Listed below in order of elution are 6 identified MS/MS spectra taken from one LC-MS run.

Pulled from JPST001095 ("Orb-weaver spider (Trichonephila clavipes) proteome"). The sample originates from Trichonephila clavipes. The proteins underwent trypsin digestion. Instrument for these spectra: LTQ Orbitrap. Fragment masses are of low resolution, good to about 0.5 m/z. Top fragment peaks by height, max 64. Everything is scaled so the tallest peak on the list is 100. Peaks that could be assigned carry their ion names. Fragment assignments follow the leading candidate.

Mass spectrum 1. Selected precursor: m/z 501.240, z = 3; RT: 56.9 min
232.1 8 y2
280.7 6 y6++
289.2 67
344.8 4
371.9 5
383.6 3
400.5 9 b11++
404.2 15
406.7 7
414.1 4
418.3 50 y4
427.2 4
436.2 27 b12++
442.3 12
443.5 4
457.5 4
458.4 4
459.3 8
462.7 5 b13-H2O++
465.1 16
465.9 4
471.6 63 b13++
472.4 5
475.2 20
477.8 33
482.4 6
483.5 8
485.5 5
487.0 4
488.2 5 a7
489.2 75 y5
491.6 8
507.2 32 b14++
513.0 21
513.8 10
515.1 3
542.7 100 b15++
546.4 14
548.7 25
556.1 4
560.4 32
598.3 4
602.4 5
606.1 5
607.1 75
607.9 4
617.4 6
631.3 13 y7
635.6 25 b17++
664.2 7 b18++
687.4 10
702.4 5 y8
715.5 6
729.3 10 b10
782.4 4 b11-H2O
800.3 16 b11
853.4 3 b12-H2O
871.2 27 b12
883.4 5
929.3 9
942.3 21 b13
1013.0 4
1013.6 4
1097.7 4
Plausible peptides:
#1 GGDSGAAAAAAAAAAADGR	90%

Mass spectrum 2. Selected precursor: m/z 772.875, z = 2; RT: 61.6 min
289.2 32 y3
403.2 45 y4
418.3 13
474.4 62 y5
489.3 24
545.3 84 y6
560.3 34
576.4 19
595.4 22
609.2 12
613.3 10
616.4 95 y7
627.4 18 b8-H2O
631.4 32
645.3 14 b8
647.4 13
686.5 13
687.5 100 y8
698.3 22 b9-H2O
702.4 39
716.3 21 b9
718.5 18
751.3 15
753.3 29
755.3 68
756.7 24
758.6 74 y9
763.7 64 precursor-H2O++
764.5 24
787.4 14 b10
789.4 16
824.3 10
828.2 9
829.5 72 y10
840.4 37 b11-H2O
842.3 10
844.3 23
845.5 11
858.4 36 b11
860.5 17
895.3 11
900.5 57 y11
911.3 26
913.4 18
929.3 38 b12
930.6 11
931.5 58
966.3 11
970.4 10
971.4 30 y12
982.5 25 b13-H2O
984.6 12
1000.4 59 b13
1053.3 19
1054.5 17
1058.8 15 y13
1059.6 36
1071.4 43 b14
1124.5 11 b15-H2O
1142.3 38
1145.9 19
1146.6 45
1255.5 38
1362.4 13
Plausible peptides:
#1 GLGGDSSAAAAAAAANGGR	99%

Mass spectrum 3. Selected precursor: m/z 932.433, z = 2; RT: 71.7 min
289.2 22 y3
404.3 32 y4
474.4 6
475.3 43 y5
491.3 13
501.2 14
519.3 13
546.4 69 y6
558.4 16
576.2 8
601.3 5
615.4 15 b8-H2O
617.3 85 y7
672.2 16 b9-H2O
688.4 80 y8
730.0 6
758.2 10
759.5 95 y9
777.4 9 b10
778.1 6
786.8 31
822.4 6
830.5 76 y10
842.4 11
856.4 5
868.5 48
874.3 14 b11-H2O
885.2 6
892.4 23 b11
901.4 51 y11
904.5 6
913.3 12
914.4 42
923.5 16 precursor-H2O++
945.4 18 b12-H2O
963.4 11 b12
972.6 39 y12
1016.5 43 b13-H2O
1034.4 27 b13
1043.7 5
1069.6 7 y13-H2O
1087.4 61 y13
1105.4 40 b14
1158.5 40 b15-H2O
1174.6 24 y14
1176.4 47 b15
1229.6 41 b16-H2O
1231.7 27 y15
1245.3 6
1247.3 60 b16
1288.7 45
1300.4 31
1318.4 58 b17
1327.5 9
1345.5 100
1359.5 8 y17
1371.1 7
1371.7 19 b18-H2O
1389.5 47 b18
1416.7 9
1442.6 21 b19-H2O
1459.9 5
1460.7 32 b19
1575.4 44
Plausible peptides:
#1 GGYGGLGAGSDAAAAAAAADGGR	95%

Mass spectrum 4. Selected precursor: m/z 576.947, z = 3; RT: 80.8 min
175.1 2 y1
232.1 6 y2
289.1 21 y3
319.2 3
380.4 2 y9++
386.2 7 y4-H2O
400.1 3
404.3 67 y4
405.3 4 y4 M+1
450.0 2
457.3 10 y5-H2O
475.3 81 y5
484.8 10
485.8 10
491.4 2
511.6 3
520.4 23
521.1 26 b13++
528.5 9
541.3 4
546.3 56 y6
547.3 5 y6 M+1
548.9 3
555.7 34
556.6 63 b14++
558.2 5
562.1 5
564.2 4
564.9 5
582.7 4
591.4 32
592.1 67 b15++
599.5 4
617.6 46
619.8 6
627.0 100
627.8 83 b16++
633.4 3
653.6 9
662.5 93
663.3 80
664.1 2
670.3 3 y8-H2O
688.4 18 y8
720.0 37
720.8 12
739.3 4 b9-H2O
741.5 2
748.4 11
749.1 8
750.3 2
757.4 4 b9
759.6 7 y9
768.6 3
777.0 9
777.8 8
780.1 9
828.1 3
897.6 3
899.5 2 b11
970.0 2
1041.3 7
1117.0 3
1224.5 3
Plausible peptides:
#1 GRGLGGDSGAAAAAAAADGGR	90%

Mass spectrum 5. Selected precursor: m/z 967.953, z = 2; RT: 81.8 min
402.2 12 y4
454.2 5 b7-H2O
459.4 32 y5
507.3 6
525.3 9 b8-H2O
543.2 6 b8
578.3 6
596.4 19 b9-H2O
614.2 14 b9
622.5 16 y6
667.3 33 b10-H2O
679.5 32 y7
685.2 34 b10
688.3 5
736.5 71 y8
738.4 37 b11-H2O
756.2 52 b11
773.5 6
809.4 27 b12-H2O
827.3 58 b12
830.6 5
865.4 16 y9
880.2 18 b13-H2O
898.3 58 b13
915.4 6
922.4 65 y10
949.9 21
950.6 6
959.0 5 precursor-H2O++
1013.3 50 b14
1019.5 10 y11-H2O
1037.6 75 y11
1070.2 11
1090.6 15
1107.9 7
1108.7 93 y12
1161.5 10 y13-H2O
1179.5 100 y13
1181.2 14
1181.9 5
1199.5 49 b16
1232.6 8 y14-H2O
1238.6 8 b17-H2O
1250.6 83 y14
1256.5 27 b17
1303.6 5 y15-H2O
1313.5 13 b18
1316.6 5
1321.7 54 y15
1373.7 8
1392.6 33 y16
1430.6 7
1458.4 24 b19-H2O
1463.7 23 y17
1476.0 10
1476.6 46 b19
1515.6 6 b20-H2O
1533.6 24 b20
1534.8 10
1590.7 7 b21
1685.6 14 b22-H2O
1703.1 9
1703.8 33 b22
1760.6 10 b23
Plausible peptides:
#1 GGASGAAAAAAAADGEGGYGGLGR	99%

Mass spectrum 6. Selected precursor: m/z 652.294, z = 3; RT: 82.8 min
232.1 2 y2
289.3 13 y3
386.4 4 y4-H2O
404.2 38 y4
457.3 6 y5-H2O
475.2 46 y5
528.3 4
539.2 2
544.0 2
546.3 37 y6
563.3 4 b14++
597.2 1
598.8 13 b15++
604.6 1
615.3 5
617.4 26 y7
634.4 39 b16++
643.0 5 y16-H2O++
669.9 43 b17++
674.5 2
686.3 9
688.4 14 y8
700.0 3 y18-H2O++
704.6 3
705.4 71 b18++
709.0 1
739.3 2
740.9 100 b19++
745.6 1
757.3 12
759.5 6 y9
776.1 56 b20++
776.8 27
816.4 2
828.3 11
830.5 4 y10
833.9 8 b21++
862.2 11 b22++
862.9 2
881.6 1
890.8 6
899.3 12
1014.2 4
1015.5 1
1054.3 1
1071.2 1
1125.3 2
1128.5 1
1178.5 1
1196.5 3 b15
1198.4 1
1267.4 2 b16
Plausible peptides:
#1 GGYGGFGGGSDAAAAAAAAADGGR	90%